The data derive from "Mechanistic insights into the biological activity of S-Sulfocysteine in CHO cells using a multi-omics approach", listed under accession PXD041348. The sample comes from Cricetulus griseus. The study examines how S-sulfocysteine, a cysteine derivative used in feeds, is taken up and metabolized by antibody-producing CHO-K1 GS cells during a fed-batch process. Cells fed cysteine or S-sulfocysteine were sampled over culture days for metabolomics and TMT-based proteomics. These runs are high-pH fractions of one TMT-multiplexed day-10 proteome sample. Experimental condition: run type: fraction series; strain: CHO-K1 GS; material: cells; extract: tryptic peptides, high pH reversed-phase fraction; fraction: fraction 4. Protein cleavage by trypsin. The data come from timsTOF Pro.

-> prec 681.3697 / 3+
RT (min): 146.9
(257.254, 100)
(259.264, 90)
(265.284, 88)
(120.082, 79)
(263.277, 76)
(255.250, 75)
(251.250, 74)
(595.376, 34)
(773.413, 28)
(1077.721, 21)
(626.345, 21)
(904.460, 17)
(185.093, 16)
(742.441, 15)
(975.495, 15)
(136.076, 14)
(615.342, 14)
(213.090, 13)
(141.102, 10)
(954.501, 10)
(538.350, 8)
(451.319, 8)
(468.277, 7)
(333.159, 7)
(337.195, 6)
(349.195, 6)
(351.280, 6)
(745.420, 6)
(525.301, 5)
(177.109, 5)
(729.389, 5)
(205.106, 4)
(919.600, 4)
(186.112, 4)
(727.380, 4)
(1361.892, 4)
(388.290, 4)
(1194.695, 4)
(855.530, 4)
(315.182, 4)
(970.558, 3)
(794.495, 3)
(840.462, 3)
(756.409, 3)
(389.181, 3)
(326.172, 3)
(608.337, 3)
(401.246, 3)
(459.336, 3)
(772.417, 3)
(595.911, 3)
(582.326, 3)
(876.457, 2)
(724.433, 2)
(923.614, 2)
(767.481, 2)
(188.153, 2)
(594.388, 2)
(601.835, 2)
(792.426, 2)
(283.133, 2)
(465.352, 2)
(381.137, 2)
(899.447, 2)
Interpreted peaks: 120.082 Imm-F; 136.076 Imm-Y; 326.172 internal PDL; 451.319 y1; 468.277 b1; 525.301 b2; 538.350 y2; 595.376 y3; 608.337 b3-H2O; 626.345 b3; 724.433 y4-H2O; 742.441 y4; 745.420 a4; 773.413 b4; 855.530 y5; 876.457 a5; 904.460 b5; 970.558 y6; 975.495 b6
Call: [TMTpro]-YGTFMAPDLFGSK[TMTpro]
P(correct): 99%
Modifications: a TMTpro tag on the N-terminus and a TMTpro tag on K13 | Calculated monoisotopic mass: 2041.0840 Da | Error: +1.6 ppm | Cleavages seen: 12 of 12 | From protein: Phospholipase A2 (Pla2g4a, G3GWV5) | Species: Cricetulus griseus | Stretches of unproven order: none